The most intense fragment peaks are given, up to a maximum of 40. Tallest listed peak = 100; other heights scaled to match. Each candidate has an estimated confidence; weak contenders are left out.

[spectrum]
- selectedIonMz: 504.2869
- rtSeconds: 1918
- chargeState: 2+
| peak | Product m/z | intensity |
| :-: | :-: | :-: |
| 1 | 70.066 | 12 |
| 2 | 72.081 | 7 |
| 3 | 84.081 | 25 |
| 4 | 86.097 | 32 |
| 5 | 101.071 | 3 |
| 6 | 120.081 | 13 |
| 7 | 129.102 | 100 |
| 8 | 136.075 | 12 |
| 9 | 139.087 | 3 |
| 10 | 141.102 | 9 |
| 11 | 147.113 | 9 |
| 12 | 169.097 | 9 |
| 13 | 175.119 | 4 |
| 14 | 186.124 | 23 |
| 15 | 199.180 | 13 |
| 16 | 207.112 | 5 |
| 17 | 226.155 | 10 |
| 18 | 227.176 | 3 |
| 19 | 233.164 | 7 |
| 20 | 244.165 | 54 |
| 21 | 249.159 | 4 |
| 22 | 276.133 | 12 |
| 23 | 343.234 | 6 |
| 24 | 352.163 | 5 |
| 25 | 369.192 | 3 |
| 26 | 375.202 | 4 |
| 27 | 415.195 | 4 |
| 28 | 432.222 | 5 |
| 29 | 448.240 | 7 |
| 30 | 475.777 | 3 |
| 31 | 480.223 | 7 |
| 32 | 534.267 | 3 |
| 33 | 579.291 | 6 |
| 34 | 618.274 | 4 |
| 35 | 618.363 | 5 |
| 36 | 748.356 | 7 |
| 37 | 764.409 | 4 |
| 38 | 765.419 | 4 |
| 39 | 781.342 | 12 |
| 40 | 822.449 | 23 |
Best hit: GKGFFQVPK
Match confidence: 99%
Elemental formula: C49H74N12O11; Monoisotopic mass: 1006.5600 Da; Error: -0.7 ppm; Share of listed intensity explained: 67%; Bond coverage: 6 of 8; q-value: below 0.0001
Ion assignments:
* 70.066 = P immonium
* 72.081 = V immonium
* 84.081 = K-NH3 immonium
* 101.071 = Q immonium
* 120.081 = F immonium
* 129.102 = y1-H2O
* 147.113 = y1
* 169.097 = b2-NH3
* 186.124 = b2
* 226.155 = y2-H2O
* 244.165 = y2
* 343.234 = y3
* 352.163 = internal-GFF
* 375.202 = internal-FQV
* 475.777 = y8^2
* 480.223 = internal-GFFQ
* 618.363 = y5
* 764.409 = b7
* 822.449 = y7

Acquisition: The biological material was derived from Maribacter sp. MAR_2009_72. Experimental condition: strain: MAR_2009_72 (DSM 29384); material: cells; medium: HaHa_100V with 0.3 g/L casamino acids; treatment: galactose; dose: 2 g/L; time: harvest at OD600 0.25. The proteins had been digested by trypsin. These are HCD spectra acquired on Q Exactive HF.